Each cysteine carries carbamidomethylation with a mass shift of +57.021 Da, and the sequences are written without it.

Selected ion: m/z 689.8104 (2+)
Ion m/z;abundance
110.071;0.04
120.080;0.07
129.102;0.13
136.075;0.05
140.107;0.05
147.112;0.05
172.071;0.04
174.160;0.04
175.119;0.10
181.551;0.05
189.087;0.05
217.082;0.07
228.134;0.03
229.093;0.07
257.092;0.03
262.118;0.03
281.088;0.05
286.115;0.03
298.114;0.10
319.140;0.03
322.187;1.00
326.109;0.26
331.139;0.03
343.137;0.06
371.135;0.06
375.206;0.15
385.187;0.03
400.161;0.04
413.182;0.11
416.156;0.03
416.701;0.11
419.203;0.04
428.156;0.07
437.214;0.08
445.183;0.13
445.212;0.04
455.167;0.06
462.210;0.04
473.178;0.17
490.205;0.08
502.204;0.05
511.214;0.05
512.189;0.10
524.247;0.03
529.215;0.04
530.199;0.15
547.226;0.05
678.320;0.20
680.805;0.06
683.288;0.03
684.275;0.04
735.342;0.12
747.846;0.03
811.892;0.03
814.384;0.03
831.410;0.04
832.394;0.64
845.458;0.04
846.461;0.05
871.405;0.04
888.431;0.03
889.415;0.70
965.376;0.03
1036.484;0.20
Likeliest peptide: GGGGNFGPGPGSN[Deamidated]FR (prob. 99%)
Theoretical neutral mass: 1377.6062 Da | Share of listed intensity explained: 72% | Bonds covered: 11 of 14 | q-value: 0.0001 | Protein: Heterogeneous nuclear ribonucleoproteins A2/B1 (HNRNPA2B1, P22626) | Position in protein: 214-228
Explained peaks: 322.187: y2, 889.415: y9, 832.394: y8, 326.109: b5-17, 678.320: y6, 1036.484: y10, 473.178: b6-17, 530.199: b7-17, 735.342: y7, 416.701: y8^2, 175.119: y1, 437.214: y3, 490.205: b6, 120.080: immonium F, 229.093: b4, 680.805: parent-18^2, 343.137: b5, 547.226: b7, 511.214: internal PGPGSN[Deamidated], 871.405: y9-18, 462.210: a6, 172.071: b3, 684.275: b9-17, 529.215: b7-18, 419.203: y3-18, 445.212: y9^2, 262.118: internal NF, 524.247: y4, 814.384: y8-18, 319.140: internal GNF, 683.288: b9-18, 286.115: internal GGGN

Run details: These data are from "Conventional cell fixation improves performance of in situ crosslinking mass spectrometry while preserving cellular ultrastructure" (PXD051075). Species listed for the study: Escherichia coli and Homo sapiens. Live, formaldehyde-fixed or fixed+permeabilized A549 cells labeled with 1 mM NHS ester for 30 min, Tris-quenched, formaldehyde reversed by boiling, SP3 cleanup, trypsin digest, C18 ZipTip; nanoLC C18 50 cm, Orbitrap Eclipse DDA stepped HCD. Sample details: strain: A549; material: cells; treatment: 4% formaldehyde fixation; dose: 1 mM labeling reagent; time: 30 min labeling; medium: Ham's F-12K with 10% FBS. Protein cleavage by trypsin. MS instrument: Orbitrap Eclipse | fragmentation: HCD.